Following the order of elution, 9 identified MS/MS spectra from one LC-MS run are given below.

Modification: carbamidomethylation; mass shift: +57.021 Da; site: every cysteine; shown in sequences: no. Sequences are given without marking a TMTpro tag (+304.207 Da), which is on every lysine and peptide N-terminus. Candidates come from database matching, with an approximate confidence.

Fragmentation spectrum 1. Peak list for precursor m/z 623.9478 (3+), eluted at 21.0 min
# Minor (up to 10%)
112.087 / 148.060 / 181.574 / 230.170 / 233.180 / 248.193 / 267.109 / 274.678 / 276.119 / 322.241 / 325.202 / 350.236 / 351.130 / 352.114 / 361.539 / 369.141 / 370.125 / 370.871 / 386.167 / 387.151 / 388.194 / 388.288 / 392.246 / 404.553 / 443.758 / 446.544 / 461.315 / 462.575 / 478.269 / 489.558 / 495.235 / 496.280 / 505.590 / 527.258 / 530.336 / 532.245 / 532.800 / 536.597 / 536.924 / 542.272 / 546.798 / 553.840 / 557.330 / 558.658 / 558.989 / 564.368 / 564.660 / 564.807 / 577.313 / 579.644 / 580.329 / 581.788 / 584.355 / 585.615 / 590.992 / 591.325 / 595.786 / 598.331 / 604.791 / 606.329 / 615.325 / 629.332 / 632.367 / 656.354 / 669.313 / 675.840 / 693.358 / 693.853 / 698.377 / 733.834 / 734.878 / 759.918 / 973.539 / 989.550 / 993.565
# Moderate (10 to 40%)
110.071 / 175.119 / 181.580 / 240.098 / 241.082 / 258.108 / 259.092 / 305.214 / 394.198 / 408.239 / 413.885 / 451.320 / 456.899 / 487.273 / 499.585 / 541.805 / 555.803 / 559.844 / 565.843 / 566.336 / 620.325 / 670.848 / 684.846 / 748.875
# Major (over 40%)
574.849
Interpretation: SRTPS[+79.9663]ASHEEQQE [95%]
Share of listed intensity explained: 32%; Cleavages seen: 8 of 12; Protein: Small glutamine-rich tetratricopeptide repeat-containing protein alpha (Sgta, Q8BJU0); Protein's organism: Mus musculus
Peak annotations: y1 148.060, y2 276.119, b1 392.246, b2^2+ 274.678, b3^2+ 325.202, b8^2+ 604.791, b9^2+ 669.313, b10^2+ 733.834, y2-H2O 258.108, y2-NH3 259.092, y3-H2O 386.167, y3-NH3 387.151, b2-H2O 530.336, b3-NH3 632.367, b5-H3PO4^2+ 408.239, b6-H3PO4^2+ 443.758, b7-H3PO4 973.539, b7-H3PO4^2+ 487.273, b7-H2O^2+ 527.258, b8-H3PO4^2+ 555.803, b8-H2O^2+ 595.786, b9-H3PO4^2+ 620.325, b10-H3PO4^2+ 684.846, b11-H3PO4^2+ 748.875, H immonium 110.071, R-NH3 immonium 112.087, tag ion 305.214

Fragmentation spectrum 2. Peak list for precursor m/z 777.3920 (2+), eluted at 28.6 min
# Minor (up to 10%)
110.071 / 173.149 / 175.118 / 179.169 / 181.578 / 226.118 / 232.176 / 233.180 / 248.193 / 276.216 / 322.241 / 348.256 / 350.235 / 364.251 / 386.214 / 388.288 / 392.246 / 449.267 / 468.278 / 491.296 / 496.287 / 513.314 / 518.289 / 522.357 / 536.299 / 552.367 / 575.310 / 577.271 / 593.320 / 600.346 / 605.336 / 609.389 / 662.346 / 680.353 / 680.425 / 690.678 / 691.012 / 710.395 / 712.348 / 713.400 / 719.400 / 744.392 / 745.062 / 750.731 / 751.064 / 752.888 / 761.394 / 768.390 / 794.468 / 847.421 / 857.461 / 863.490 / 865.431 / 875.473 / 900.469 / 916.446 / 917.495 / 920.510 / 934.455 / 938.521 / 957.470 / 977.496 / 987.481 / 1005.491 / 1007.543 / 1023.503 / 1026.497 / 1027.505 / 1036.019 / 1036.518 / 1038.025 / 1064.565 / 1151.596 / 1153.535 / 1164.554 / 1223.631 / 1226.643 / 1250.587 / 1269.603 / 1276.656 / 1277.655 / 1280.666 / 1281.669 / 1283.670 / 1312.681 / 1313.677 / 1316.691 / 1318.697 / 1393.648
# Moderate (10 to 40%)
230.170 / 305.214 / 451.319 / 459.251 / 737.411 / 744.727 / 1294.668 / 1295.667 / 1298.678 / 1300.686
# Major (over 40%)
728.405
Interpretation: SGSGS[+79.9663]GGASAK [98%]
Share of listed intensity explained: 35%; Cleavages seen: 9 of 10; Protein: Serine/threonine-protein kinase WNK1 (Wnk1, P83741); Protein's organism: Mus musculus
Peak annotations: y1 451.319, y2 522.357, y3 609.389, y4 680.425, y6 794.468, b1 392.246, b2 449.267, b3 536.299, b4 593.320, y7-H3PO4 863.490, y8-H3PO4 920.510, y9-H3PO4 1007.543, y10-H3PO4 1064.565, b3-H2O 518.289, b4-H2O 575.310, b5-H3PO4 662.346, b8-H3PO4 847.421, b9-H3PO4 934.455, b10-H3PO4 1005.491, a1 364.251, precursor-H3PO4^2+ 728.405, precursor-H2O^2+ 768.390, tag ion 305.214

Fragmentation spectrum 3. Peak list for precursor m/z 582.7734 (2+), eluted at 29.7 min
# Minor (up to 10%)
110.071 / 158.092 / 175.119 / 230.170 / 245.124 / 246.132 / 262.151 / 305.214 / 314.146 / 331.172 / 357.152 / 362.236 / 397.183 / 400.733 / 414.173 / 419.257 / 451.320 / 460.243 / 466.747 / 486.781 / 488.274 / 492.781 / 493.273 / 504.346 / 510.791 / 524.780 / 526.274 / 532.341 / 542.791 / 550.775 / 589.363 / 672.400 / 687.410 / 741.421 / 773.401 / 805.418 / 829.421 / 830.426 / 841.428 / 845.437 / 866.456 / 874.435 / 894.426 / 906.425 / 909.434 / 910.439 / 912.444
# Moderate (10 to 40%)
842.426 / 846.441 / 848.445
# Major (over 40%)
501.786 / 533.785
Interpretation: GGLGM[+15.9949]S[+79.9663]SR [99%]
Share of listed intensity explained: 26%; Cleavages seen: 6 of 7; Protein: Rho guanine nucleotide exchange factor 1 (Arhgef1, Q61210); Protein's organism: Mus musculus
Peak annotations: y1 175.119, y2 262.151, b1 362.236, b2 419.257, b3 532.341, b4 589.363, y1-NH3 158.092, y2-NH3 245.124, y3-H3PO4 331.172, b5-CH4SO 672.400, b6-H3PO4 805.418, a3 504.346, precursor-H3PO4^2+ 533.785, precursor-CH4SO^2+ 550.775, tag ion 305.214

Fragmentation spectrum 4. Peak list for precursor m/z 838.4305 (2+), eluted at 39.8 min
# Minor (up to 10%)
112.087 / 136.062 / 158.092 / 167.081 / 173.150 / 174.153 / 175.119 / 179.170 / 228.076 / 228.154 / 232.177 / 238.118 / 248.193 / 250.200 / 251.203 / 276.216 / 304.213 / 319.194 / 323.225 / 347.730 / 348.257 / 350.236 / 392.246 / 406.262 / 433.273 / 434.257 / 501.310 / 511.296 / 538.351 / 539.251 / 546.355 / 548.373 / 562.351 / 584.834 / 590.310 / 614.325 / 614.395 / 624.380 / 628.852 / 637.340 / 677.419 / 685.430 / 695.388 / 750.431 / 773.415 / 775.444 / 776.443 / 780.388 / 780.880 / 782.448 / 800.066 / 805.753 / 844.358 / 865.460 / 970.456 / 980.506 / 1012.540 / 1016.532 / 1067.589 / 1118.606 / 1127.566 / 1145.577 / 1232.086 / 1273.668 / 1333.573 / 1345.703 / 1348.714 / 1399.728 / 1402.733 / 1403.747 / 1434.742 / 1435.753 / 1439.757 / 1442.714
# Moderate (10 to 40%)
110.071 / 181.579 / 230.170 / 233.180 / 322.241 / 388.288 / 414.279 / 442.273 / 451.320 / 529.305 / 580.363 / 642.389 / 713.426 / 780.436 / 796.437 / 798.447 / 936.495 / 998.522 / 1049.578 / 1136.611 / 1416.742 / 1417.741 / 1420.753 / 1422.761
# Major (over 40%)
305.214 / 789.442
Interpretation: HSLAS[+79.9663]TDEK [98%]
Share of listed intensity explained: 47%; Cleavages seen: 8 of 8; Protein: Prolow-density lipoprotein receptor-related protein 1 (Lrp1, Q91ZX7); Protein's organism: Mus musculus
Peak annotations: y1 451.320, y2 580.363, y3 695.388, y4 796.437, b1 442.273, b2 529.305, b3 642.389, b4 713.426, y2-H2O 562.351, y5-H3PO4 865.460, y6-H3PO4 936.495, y7-H3PO4 1049.578, y8-H3PO4 1136.611, b2-H2O 511.296, b3-H2O 624.380, b5-H3PO4 782.448, b7-H3PO4 998.522, b8-H3PO4 1127.566, a1 414.279, a2 501.310, a3 614.395, a4 685.430, precursor-H3PO4^2+ 789.442, H immonium 110.071, tag ion 305.214

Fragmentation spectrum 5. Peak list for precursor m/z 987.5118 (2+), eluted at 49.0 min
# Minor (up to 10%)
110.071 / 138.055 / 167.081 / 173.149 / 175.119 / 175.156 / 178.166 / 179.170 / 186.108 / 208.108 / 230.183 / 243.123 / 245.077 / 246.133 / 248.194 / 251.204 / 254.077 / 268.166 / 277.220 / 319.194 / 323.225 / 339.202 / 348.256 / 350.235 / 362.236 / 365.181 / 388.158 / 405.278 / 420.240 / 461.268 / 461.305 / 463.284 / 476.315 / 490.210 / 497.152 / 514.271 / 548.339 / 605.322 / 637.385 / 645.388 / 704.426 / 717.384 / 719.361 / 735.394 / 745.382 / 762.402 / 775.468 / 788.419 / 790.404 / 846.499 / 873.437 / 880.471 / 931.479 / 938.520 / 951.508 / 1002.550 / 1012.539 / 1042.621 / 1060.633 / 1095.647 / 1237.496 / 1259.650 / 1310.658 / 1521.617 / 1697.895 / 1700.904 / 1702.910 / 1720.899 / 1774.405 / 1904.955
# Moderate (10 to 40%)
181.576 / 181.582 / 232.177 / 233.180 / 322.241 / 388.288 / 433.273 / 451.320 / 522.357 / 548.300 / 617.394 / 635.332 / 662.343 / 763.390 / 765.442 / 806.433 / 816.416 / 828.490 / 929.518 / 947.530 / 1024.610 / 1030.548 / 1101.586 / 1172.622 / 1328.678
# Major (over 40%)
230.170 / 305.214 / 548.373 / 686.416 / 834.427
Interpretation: QDGGTAPVAASS[+79.9663]PK [99%]
Share of listed intensity explained: 51%; Cleavages seen: 13 of 13; Protein: RNA-binding protein 15 (Rbm15, Q0VBL3); Protein's organism: Mus musculus
Peak annotations: y1 451.320, y2 548.373, y5 873.437, b1 433.273, b2 548.300, b3 605.322, b4 662.343, b5 763.390, b6 834.427, b7 931.479, b8 1030.548, b9 1101.586, b10 1172.622, b11 1259.650, y3-H3PO4 617.394, y4-H3PO4 704.426, y5-H3PO4 775.468, y6-H3PO4 846.499, y8-H3PO4 1042.621, b5-H2O 745.382, b6-H2O 816.416, b8-H2O 1012.539, b12-H3PO4 1328.678, a1 405.278, a5 735.394, a6 806.433, a8 1002.550, precursor-H3PO4^2+ 938.520, internal APV 268.166, internal APVA 339.202, tag ion 305.214

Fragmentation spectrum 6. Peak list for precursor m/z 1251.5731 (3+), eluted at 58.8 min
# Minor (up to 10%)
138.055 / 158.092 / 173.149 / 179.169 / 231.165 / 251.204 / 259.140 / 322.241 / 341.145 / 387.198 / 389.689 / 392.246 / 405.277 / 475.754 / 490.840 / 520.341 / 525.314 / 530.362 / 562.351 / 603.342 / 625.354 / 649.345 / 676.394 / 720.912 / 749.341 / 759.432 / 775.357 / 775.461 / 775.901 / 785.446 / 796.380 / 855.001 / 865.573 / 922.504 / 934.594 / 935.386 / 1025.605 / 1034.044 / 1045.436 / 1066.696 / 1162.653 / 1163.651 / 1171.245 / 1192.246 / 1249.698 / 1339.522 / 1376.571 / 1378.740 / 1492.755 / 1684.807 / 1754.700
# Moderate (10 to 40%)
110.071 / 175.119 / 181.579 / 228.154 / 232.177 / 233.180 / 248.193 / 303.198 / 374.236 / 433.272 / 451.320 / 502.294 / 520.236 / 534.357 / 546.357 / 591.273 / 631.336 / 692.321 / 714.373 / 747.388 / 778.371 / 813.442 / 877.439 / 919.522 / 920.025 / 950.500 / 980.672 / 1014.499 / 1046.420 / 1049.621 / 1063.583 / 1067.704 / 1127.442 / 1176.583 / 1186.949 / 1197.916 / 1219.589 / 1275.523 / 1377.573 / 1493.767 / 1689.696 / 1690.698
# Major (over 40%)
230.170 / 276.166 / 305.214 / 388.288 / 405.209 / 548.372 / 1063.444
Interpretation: S[+79.9663]QEM[+15.9949]VHLVNKEPSETPDQCM[+15.9949]TADETR [98%]
Share of listed intensity explained: 37%; Cleavages seen: 8 of 25; Protein: CD44 antigen (Cd44, P15379); Protein's organism: Mus musculus
Peak annotations: y1 175.119, y2 276.166, y3 405.209, y4 520.236, y5 591.273, y6 692.321, y9 1127.442, y11 1339.522, y1-NH3 158.092, y2-NH3 259.140, y3-H2O 387.198, y7-CH4SO 775.357, y8-CH4SO 935.386, y9-CH4SO 1063.444, y11-CH4SO 1275.523, y12-CH4SO 1376.571, y15-CH4SO 1689.696, b2-H3PO4 502.294, b3-H3PO4 631.336, b4-H3PO4 778.371, b5-H3PO4 877.439, b6-H3PO4 1014.499, internal PDQ 341.145, internal NKE 676.394, internal VNKE 775.461, H immonium 110.071, tag ion 305.214, y12-CH4SO isotope 1377.573, y15-CH4SO isotope 1690.698

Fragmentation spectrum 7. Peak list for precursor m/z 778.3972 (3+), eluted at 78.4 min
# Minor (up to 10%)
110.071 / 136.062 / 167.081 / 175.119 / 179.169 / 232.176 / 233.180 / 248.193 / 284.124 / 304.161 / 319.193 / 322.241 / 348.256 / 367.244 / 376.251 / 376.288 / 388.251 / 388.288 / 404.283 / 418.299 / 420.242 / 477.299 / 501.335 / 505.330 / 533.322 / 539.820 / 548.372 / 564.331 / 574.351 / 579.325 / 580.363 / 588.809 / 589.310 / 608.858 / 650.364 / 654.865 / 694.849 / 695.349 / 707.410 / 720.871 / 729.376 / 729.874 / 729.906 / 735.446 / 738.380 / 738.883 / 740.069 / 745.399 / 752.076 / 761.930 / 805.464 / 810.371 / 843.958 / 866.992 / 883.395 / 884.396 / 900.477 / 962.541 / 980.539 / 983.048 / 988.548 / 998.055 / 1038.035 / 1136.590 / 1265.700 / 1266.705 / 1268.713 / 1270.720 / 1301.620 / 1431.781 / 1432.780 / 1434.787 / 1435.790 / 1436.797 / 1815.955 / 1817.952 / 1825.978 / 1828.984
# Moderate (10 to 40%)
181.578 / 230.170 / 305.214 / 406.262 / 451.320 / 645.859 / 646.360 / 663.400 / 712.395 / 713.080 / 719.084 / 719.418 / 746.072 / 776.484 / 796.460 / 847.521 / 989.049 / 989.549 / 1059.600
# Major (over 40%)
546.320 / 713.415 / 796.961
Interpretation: TAS[+79.9663]PS[+79.9663]PLRPDAPVEK [99%]
Share of listed intensity explained: 26%; Cleavages seen: 8 of 14; Protein: Chromodomain-helicase-DNA-binding protein 8 (Chd8, Q09XV5); Protein's organism: Mus musculus
Peak annotations: y1 451.320, y2 580.363, y4 776.484, y5 847.521, y6 962.541, y7 1059.600, b1 406.262, b2 477.299, y12-H3PO4^2+ 796.460, b3-H3PO4 546.320, b5-H3PO4 810.371, b8-H3PO4^2+ 588.809, b10-H3PO4^2+ 694.849, internal PDA 284.124, internal PLR 367.244, internal PLRPD 579.325, internal PLRPDA 650.364, tag ion 305.214, b8-H3PO4^2+ isotope 589.310, b10-H3PO4^2+ isotope 695.349

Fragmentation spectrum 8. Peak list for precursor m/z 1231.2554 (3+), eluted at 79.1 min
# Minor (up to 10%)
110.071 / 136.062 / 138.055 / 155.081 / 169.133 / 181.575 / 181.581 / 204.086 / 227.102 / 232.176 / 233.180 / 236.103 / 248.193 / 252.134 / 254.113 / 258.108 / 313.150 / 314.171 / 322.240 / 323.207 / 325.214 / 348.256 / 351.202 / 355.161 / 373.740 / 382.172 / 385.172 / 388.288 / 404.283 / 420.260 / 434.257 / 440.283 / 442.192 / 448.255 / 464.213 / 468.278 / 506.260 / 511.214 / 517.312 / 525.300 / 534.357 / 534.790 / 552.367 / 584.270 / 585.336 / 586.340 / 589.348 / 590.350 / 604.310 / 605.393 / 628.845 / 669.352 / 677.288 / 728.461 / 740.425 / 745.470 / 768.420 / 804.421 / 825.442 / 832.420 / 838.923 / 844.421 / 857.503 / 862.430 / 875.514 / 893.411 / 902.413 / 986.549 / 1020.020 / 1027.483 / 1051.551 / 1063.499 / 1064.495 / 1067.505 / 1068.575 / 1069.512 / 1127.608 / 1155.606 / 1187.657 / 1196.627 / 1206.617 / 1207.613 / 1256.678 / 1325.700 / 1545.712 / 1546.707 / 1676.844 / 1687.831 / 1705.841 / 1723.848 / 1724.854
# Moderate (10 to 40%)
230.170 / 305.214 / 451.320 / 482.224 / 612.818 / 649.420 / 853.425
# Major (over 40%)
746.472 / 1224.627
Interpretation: YGGSVGSRSS[+79.9663]PPATDPGPVPSS[+79.9663]PSQEPPTK [95%]
Share of listed intensity explained: 66%; Cleavages seen: 14 of 29; Protein: UBX domain-containing protein 1 (Ubxn1, Q922Y1); Protein's organism: Mus musculus
Peak annotations: y1 451.320, y2 552.367, y3 649.420, y3^2+ 325.214, y4 746.472, y4^2+ 373.740, y5 875.514, y8 1187.657, b1 468.278, b2 525.300, b4 669.352, b5 768.420, b6 825.442, b8 1068.575, b8^2+ 534.790, b9 1155.606, b15^2+ 902.413, y2-H2O 534.357, y4-H2O 728.461, y5-H2O 857.503, y6-NH3 986.549, y9-H3PO4 1256.678, y9-H3PO4^2+ 628.845, y27-H2O^2+ 1546.707, b8-NH3 1051.551, b10-H3PO4 1224.627, b10-H3PO4^2+ 612.818, b15-H3PO4 1705.841, b15-H3PO4^2+ 853.425, b15-H2O^2+ 893.411, a1 440.283, a5 740.425, a9 1127.608, internal PG 155.081, internal EP 227.102, internal PGP 252.134, internal QE 258.108, internal PSQ 313.150, internal PGPV 351.202, internal QEP 355.161, internal PATD 385.172, internal PSQE 442.192, internal PGPVP 448.255, internal PPATD 482.224, tag ion 305.214

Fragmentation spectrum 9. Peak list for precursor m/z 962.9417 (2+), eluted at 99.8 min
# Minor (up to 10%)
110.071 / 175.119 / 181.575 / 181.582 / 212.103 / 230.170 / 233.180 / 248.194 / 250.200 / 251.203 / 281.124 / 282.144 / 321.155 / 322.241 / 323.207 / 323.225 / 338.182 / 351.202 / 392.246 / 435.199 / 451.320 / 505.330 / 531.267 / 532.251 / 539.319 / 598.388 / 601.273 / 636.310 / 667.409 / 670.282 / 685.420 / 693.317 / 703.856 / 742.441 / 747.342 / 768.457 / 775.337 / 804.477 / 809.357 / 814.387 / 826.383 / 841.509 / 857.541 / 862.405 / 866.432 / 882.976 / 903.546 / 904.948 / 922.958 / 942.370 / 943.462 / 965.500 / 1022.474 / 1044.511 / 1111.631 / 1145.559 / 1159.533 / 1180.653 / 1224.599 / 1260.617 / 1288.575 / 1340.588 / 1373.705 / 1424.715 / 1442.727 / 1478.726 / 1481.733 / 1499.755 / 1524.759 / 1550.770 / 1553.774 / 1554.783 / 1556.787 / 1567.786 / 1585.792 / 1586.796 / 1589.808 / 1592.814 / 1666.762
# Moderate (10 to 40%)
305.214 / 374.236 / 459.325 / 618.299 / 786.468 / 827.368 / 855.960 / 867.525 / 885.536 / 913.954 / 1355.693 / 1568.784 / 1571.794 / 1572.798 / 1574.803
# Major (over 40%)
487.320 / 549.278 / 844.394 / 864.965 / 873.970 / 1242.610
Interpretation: S[+79.9663]LPTTVPES[+79.9663]PNYR [99%]
Share of listed intensity explained: 40%; Cleavages seen: 5 of 12; Protein: La-related protein 1 (Larp1, Q6ZQ58); Protein's organism: Mus musculus
Peak annotations: y1 175.119, y2 338.182, y4 549.278, y7 942.370, y11 1340.588, y2-NH3 321.155, y3-NH3 435.199, y4-H2O 531.267, y4-NH3 532.251, y5-H3PO4 618.299, y6-H3PO4 747.342, y7-H3PO4 844.394, y8-H3PO4 943.462, y9-H3PO4 1044.511, y10-H3PO4 1145.559, y11-H3PO4 1242.610, y12-H3PO4 1355.693, b2-H3PO4 487.320, b4-H3PO4 685.420, b5-H3PO4 786.468, b5-H2O 866.432, b6-H3PO4 885.536, b6-H2O 965.500, b8-H3PO4 1111.631, precursor-H3PO4^2+ 913.954, tag ion 305.214

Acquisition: organism=Mus musculus. Conditions of this sample: material: bone marrow-derived macrophages. The digesting enzyme was trypsin. Instrument: Orbitrap Eclipse (fragmentation by HCD).